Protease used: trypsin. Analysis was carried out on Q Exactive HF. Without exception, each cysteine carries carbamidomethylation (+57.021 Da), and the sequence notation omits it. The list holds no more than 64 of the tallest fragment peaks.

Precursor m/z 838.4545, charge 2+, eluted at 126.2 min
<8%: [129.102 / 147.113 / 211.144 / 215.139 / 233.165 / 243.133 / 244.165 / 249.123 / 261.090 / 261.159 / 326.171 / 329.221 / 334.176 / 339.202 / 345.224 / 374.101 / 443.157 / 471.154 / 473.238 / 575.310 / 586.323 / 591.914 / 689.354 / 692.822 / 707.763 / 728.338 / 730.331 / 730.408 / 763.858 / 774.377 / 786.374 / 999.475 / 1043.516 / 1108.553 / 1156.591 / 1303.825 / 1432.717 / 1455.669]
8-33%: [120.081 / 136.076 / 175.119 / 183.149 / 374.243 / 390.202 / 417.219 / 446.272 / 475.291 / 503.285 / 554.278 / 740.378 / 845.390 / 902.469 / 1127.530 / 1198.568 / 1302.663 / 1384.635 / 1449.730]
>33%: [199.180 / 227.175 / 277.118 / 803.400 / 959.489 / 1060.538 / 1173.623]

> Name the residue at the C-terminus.
Residue: arginine (R).

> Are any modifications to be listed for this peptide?
Negative.

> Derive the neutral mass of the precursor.
Take the m/z, subtract 1.00728, multiply what remains by 2, and you get 1674.894 Da.

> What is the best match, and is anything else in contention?
IIFEITGVNNETAVR (0.99)

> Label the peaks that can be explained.
m/z 120.081: imm(F)
m/z 175.119: y1
m/z 199.180: a2
m/z 215.139: internal-IT
m/z 227.175: b2
m/z 233.165: internal-IF-28
m/z 243.133: internal-EI
m/z 249.123: internal-FE-28
m/z 261.159: internal-IF
m/z 277.118: internal-FE
m/z 345.224: y3
m/z 374.243: b3
m/z 390.202: internal-IFE
m/z 446.272: y4
m/z 475.291: a4
m/z 503.285: b4
m/z 575.310: y5
m/z 689.354: y6
m/z 786.374: y7-17
m/z 803.400: y7
m/z 902.469: y8
m/z 959.489: y9
m/z 1043.516: y10-17
m/z 1060.538: y10
m/z 1156.591: y11-17
m/z 1173.623: y11
m/z 1302.663: y12
m/z 1432.717: y13-17
m/z 1449.730: y13

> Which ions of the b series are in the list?
b2, b3 and b4.

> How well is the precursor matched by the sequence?
The deviation from the calculated m/z of 838.4543 is +0.2 ppm.